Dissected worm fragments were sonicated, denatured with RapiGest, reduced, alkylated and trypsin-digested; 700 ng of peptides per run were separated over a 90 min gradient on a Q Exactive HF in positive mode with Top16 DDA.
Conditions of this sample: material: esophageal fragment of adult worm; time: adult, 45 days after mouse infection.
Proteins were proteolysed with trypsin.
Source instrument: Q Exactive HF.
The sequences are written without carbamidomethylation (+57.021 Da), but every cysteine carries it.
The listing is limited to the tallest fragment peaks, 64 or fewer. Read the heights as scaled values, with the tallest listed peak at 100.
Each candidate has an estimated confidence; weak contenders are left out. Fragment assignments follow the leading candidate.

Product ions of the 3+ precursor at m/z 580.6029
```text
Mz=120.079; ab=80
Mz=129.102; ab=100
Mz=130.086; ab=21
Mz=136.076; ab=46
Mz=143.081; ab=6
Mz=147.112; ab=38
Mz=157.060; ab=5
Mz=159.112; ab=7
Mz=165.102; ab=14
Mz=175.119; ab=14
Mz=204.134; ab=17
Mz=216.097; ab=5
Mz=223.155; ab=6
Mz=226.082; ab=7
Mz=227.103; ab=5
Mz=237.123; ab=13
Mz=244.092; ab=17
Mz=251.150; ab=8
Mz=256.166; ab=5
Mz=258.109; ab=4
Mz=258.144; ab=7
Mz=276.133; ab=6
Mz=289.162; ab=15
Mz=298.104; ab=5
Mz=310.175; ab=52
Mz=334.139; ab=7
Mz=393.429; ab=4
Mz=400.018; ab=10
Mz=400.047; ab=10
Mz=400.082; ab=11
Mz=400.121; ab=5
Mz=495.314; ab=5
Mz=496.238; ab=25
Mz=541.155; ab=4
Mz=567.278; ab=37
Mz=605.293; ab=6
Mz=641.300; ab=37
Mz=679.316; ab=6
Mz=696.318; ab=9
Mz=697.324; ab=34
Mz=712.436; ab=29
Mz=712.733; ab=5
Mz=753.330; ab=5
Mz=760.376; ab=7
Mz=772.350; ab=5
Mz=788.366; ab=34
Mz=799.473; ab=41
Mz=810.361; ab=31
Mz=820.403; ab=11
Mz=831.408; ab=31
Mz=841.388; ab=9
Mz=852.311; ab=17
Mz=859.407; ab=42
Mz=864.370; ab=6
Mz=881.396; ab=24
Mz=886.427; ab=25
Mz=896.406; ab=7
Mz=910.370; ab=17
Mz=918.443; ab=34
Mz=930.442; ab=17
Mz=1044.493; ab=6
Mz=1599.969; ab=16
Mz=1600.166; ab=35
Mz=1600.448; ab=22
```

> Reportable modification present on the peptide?
Modifications to report: none.

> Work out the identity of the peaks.
immonium F = 120.079, y1-H2O = 129.102, y1-NH3 = 130.086, immonium Y = 136.076, int. AA = 143.081, y1 = 147.112, int. NE-CO = 216.097, int. NE-H2O = 226.082, int. PE = 227.103, int. NE = 244.092, int. EAG = 258.109, y2 = 310.175, y4 = 496.238, y5 = 567.278, b6 = 641.300, y6 = 696.318, a7 = 760.376, b7 = 788.366, y7 = 810.361, a8 = 831.408, b8-H2O = 841.388, b8 = 859.407, y8-NH3 = 864.370, y8 = 881.396, b9 = 930.442, b10 = 1044.493

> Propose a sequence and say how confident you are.
1) SNGRPEFAANEAGEYK | 99%

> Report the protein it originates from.
Putative copii-coated vesicle membrane protein P24 (G4VE02), residues 73 to 88.